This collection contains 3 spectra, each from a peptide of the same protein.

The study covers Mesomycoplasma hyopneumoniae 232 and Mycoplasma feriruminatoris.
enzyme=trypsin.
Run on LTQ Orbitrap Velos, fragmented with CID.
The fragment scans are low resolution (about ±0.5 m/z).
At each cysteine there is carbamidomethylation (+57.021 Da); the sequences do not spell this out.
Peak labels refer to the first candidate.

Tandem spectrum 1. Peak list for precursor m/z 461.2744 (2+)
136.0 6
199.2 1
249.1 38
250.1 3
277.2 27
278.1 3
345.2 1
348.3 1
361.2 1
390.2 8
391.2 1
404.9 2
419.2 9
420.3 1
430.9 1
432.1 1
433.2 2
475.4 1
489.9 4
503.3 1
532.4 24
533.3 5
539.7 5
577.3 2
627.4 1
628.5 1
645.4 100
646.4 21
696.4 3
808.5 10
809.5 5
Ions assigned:
136.0: imm. Y
249.1: a2
277.2: b2
390.2: b3
391.2: b3 isotope
404.9: y7++
419.2: y4
420.3: y4 isotope
503.3: b4
532.4: y5
533.3: y5 isotope
645.4: y6
646.4: y6 isotope
808.5: y7
809.5: y7 isotope
Proposed peptides:
- IYLLNTGK 0.99

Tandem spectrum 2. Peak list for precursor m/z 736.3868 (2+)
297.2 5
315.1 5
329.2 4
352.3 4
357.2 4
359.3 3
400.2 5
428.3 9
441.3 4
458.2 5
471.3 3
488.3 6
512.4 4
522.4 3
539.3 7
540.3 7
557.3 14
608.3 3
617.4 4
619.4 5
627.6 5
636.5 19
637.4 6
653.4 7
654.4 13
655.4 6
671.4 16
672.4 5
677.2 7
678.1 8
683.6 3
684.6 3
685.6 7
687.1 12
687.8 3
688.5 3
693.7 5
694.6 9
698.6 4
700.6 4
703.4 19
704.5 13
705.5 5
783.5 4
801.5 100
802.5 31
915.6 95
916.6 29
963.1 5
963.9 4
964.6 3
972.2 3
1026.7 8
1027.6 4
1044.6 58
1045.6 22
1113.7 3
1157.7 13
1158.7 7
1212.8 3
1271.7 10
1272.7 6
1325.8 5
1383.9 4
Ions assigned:
297.2: b3-H2O
315.1: b3
359.3: y3
400.2: a4
428.3: b4
471.3: y4-NH3
488.3: y4
539.3: b5-H2O
540.3: b5-NH3
557.3: b5
617.4: y5
636.5: y11++
653.4: b6-H2O
654.4: b6-NH3
655.4: b6-NH3 isotope
671.4: b6
672.4: b6 isotope
678.1: y12-H2O++
687.1: y12++
783.5: y7-H2O
801.5: y7
802.5: y7 isotope
915.6: y8
916.6: y8 isotope
1026.7: y9-H2O
1044.6: y9
1045.6: y9 isotope
1113.7: b10
1157.7: y10
1158.7: y10 isotope
1212.8: b11
1271.7: y11
1272.7: y11 isotope
1325.8: b12
Proposed peptides:
- VTNLENPSEEVLK 0.99

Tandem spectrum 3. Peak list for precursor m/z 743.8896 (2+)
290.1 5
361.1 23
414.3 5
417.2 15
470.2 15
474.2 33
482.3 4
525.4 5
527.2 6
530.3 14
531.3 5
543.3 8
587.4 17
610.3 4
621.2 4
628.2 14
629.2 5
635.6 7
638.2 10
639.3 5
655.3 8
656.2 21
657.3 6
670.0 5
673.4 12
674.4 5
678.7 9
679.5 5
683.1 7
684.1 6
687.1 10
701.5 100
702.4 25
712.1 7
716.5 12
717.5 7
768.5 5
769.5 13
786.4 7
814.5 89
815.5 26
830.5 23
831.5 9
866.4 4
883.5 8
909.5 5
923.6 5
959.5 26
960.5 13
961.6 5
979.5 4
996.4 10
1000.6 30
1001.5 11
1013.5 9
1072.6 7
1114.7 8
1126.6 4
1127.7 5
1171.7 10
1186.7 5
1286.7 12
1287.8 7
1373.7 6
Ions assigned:
290.1: y2
361.1: y3
470.2: b5-NH3
474.2: y4
587.4: y5
655.3: b6-H2O
656.2: b6-NH3
657.3: b6-NH3 isotope
673.4: b6
674.4: b6 isotope
701.5: y6
702.4: y6 isotope
768.5: b7-H2O
769.5: b7-NH3
786.4: b7
814.5: y7
815.5: y7 isotope
883.5: b8-NH3
996.4: b9-NH3
1000.6: y8
1001.5: y8 isotope
1013.5: b9
1114.7: y9
1126.6: b10
1171.7: y10
1286.7: y11
1287.8: y11 isotope
1373.7: y12
Proposed peptides:
- ISDGNWINLLADR 0.99

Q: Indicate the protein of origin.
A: Protein p102 (P102, Q601M0, Mesomycoplasma hyopneumoniae).

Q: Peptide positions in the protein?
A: VTNLENPSEEVLK (473-485), IYLLNTGK (487-494), ISDGNWINLLADR (754-766).

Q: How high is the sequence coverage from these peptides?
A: Coverage 4% (34/904 residues).